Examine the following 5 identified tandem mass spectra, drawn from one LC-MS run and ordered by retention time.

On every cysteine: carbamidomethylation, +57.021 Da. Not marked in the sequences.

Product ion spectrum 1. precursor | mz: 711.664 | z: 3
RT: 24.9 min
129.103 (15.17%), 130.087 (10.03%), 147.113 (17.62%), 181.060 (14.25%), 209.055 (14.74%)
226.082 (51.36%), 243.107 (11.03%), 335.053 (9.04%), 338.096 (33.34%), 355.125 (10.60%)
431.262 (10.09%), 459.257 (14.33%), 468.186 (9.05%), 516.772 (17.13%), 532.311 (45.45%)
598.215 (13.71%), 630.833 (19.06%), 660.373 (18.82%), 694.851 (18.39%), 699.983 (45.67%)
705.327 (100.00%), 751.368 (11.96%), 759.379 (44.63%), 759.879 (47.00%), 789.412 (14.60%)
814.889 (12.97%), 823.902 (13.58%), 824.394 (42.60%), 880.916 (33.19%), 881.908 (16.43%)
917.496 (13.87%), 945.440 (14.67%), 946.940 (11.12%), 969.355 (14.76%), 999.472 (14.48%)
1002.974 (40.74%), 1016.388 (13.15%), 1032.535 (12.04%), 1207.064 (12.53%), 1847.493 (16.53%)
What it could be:
#1 QNENEEENLDKEQTGNLK via the M+1 peak (prob. 0.90)
Mods: none
From protein: ATP-dependent RNA helicase DDX24 (DDX24, Q9GZR7)
Species: Homo sapiens
Neutral mass: 2131.970 Da (M+1 peak)
Assignments:
129.103  y1-H2O
130.087  y1-NH3
147.113  y1
226.082  b2-NH3
243.107  b2
355.125  b3-NH3
431.262  y4
459.257  y8 2+
468.186  b4-H2O
516.772  y9 2+
532.311  y5
598.215  b5-NH3
660.373  y6
694.851  y12 2+
705.327  parent-H2O 3+
759.379  y13 2+
759.879  y13 2+ isotope
789.412  y7
814.889  y14-H2O 2+
823.902  y14 2+
880.916  y15 2+
917.496  y8
945.440  y16 2+
969.355  b8-H2O
1032.535  y9

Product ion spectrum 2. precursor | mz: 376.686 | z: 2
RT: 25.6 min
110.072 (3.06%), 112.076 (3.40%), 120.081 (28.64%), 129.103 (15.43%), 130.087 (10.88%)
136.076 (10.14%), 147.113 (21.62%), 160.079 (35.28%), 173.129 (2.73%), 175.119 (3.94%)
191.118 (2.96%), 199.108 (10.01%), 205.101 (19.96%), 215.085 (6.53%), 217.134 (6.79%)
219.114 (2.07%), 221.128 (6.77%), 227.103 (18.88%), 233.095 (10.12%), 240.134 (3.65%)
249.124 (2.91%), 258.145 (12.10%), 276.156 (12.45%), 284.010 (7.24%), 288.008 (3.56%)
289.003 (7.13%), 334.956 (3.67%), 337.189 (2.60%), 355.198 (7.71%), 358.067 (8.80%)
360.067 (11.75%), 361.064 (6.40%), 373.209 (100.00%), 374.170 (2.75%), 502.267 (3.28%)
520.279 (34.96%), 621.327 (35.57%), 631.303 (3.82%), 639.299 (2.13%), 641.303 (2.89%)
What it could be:
#1 MTFPEK (prob. 0.99)
Mods: none
Neutral mass: 751.357 Da
Assignments:
120.081  imm F
129.103  y1-H2O
130.087  y1-NH3
147.113  y1
199.108  internal PE-CO
205.101  a2
215.085  b2-H2O
221.128  internal TF-CO
227.103  internal PE
233.095  b2
249.124  internal TF
258.145  y2-H2O
276.156  y2
355.198  y3-H2O
373.209  y3
374.170  internal FPE
502.267  y4-H2O
520.279  y4
621.327  y5

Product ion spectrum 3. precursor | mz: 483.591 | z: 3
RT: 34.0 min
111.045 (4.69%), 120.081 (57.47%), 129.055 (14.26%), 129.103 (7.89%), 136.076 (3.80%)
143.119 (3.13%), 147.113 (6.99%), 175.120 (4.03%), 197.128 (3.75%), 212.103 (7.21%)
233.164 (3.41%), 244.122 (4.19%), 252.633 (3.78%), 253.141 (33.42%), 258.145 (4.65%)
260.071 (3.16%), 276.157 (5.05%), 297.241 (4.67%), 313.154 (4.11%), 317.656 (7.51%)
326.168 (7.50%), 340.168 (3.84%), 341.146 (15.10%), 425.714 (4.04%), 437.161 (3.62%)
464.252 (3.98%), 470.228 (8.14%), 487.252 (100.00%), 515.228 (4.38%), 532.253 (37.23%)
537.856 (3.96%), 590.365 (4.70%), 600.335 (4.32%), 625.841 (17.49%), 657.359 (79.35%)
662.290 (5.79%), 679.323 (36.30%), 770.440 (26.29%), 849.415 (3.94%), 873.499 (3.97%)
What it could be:
#1 M(ox)KGQAFIGLPNEK (prob. 0.99)
Mods: oxidation on M1
From protein: RNA-binding region-containing protein 3 (RNPC3, Q96LT9)
Species: Homo sapiens
Neutral mass: 1447.751 Da
Assignments:
120.081  imm F
129.103  y1-H2O
147.113  y1
212.103  internal PN
258.145  y2-H2O
276.157  y2
340.168  b6 2+
341.146  internal PNE
470.228  y4-NH3
487.252  y4
515.228  b5-NH3
532.253  b5
600.335  y5
657.359  y6
662.290  b6-NH3
679.323  b6
770.440  y7

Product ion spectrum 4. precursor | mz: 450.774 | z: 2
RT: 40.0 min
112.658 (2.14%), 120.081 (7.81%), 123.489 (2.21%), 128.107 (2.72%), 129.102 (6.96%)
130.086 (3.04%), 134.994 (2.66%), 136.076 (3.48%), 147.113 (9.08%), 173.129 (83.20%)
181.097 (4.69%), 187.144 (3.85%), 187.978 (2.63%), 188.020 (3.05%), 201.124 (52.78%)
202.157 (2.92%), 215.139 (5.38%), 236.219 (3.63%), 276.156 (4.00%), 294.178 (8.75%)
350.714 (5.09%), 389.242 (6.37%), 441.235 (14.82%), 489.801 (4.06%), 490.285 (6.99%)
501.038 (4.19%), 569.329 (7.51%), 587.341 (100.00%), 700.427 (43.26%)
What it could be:
#1 SLIPTLEK (prob. 0.95)
Mods: none
Neutral mass: 899.533 Da
Assignments:
129.102  y1-H2O
130.086  y1-NH3
147.113  y1
173.129  a2
187.144  internal TL-CO
201.124  b2
215.139  internal TL
276.156  y2
294.178  y5 2+
350.714  y6 2+
389.242  y3
441.235  internal PTLE
490.285  y4
569.329  y5-H2O
587.341  y5
700.427  y6

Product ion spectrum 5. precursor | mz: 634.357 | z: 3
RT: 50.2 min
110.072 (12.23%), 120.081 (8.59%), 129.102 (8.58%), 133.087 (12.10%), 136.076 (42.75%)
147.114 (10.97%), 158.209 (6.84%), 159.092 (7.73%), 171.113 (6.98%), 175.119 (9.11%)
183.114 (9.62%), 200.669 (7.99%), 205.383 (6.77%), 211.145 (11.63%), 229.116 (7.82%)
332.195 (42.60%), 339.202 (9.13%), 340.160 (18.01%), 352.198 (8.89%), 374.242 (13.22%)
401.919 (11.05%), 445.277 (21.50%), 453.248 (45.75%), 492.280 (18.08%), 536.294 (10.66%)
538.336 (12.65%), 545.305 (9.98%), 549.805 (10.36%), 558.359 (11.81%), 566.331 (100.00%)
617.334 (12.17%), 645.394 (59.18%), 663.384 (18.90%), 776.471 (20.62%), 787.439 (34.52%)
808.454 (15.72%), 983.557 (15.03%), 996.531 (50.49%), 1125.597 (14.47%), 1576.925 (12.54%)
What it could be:
#1 TTHLLPIQSTYSLANIK via the M+1 peak (prob. 0.90)
Mods: none
From protein: NK-tumor recognition protein (NKTR, P30414)
Species: Homo sapiens
Neutral mass: 1900.049 Da (M+1 peak)
Assignments:
110.072  imm H
129.102  y1-H2O
136.076  imm Y
147.114  y1
211.145  internal LP
332.195  b6 2+
339.202  internal PIQ
340.160  b3
352.198  internal THL
374.242  y3
445.277  y4
453.248  b4
538.336  a5
558.359  y5
566.331  b5
645.394  y6
663.384  b6
776.471  b7
808.454  y7
996.531  y9

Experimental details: The sample comes from Homo sapiens. Proteins were cut into peptides with trypsin. Fragmentation by HCD.